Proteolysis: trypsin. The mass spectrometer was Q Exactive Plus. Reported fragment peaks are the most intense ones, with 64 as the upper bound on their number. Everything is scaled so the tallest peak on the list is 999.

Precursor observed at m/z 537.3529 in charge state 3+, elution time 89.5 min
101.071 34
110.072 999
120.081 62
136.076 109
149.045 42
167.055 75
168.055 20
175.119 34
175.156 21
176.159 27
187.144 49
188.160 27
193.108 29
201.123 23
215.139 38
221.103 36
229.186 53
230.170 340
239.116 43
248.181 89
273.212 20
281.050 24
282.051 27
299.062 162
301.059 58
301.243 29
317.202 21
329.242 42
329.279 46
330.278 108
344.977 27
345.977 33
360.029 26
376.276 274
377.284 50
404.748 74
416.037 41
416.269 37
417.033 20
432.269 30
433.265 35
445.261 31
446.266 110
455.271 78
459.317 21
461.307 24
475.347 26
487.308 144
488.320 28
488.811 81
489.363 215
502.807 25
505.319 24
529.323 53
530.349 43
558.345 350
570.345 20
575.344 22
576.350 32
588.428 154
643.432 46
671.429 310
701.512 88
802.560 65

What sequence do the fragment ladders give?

A neutral mass of 1609.037 Da follows from the precursor at m/z 537.3529 with charge 3+.

y ladder as read from the C-terminus, with water plus a proton (19.018) as the base:
y1 376.276: +357.258 = K(+229.16)
y2 489.363: +113.087 = L/I
y3 588.428: +99.065 = V
y4 701.512: +113.084 = L/I
y5 802.560: +101.048 = T
How far from the last y ion to MH+? 807.48 = residues not identified by this step

We read the b series from the N-terminus, starting from a proton (1.007):
b1 329.242: +328.235 = V with the terminal +229.16
b2 416.269: +87.027 = S
b3 487.308: +71.039 = A
b4 558.345: +71.037 = A
b5 671.429: +113.084 = L/I

Between the cleavages of b 671.429 and y 802.560, by the precursor mass: 137.06 = H

For the matched peptide, [+229.1629]-VSAALHTLVLK[+229.1629], the calculated mass is 1609.033 Da. Note that the steps do not separate L from I.

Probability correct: 0.99
Explained peaks: immonium H 110.07; int(TL-CO) 187.14; int(TL) 215.14; int(HT-H2O) 221.10; cleaved tag 230.17; int(HT) 239.12; a1 301.24; b1 329.24; y1 376.28; b6²⁺ 404.75; b2 416.27; b7-H2O²⁺ 446.27; b7²⁺ 455.27; a3 459.32; y6-H2O²⁺ 461.31; b3 487.31; y2 489.36; b8-H2O²⁺ 502.81; a4 530.35; b4 558.35; y3 588.43; a5 643.43; b5 671.43; y4 701.51; y5 802.56